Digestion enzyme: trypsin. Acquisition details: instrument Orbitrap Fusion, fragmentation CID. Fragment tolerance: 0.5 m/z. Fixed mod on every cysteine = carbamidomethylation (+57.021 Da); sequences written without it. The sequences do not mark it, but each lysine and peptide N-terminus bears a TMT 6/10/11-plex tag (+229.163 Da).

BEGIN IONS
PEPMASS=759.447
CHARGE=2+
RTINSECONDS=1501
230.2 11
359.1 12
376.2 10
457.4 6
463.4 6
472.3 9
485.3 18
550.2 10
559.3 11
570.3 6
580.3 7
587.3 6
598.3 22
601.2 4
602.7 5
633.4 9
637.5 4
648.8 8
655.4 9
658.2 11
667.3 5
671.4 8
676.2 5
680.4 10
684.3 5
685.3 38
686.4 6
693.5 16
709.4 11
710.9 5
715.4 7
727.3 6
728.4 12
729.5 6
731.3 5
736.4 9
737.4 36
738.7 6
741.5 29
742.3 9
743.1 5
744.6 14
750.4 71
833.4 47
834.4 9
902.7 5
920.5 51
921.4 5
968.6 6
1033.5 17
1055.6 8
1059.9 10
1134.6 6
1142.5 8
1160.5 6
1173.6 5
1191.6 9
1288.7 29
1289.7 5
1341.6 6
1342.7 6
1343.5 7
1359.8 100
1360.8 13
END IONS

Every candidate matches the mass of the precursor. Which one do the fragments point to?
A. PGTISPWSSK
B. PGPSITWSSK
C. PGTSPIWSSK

Choose A, PGTISPWSSK. How many b and y ions match? 15 for A, 9 for B and 11 for C.

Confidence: almost certain, 99%
Ions assigned: y1 (376.2) | y2 (463.4) | y3 (550.2) | y4 (736.4) | y5 (833.4) | y6 (920.5) | y7 (1033.5) | y8 (1134.6) | y9 (1191.6) | b3 (485.3) | b4 (598.3) | b5 (685.3) | b7 (968.6) | b8 (1055.6) | b9 (1142.5) | y1-NH3 (359.1) | y9-H2O (1173.6) | y9-H2O^2 (587.3) | b4-H2O (580.3) | b5-H2O (667.3) | a3 (457.4) | a4 (570.3) | p-H2O^2 (750.4) | b5 isotope (686.4) | y5 isotope (834.4) | y6 isotope (921.4)